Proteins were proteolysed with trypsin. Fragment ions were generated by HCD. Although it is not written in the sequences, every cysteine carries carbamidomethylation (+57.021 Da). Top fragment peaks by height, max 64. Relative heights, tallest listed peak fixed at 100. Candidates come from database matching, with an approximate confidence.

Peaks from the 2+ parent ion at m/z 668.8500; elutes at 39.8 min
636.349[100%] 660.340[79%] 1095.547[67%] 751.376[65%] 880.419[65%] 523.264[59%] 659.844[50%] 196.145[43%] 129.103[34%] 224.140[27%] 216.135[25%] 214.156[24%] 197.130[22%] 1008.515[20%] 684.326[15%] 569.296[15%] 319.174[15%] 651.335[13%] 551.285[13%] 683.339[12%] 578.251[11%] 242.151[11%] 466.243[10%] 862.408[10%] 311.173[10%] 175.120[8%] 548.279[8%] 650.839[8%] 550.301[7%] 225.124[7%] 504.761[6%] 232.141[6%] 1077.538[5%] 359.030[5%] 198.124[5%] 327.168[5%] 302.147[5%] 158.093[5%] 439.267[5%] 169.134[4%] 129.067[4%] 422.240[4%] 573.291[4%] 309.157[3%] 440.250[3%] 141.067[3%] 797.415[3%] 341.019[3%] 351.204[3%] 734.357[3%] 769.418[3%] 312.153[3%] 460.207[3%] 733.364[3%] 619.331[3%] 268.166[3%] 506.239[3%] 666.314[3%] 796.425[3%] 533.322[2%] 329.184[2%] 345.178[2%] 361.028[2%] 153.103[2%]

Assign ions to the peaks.
y1-NH3 = 158.093; y1 = 175.120; int SK-H2O = 198.124; a2 = 214.156; int SK = 216.135; b2-H2O = 224.140; b2-NH3 = 225.124; y2 = 232.141; b2 = 242.151; y3-NH3 = 302.147; b3-H2O = 311.173; b3-NH3 = 312.153; y3 = 319.174; int SKE-H2O = 327.168; b3 = 329.184; int SKE = 345.178; b4-H2O = 439.267; b4-NH3 = 440.250; int SKED = 460.207; y4 = 466.243; y9++ = 504.761; y5-NH3 = 506.239; y5 = 523.264; y10++ = 548.279; b5-NH3 = 569.296; y6 = 636.349; parent-H2O++ = 659.844; parent-NH3++ = 660.340; b6-H2O = 683.339; b6-NH3 = 684.326; y7-H2O = 733.364; y7 = 751.376; b7-H2O = 796.425; y8-H2O = 862.408; y8 = 880.419; y9 = 1008.515; y10-H2O = 1077.538; y10 = 1095.547

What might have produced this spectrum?
QLSKEDLGFSGR
Estimated probability: 0.99

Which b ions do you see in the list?
b2 and b3.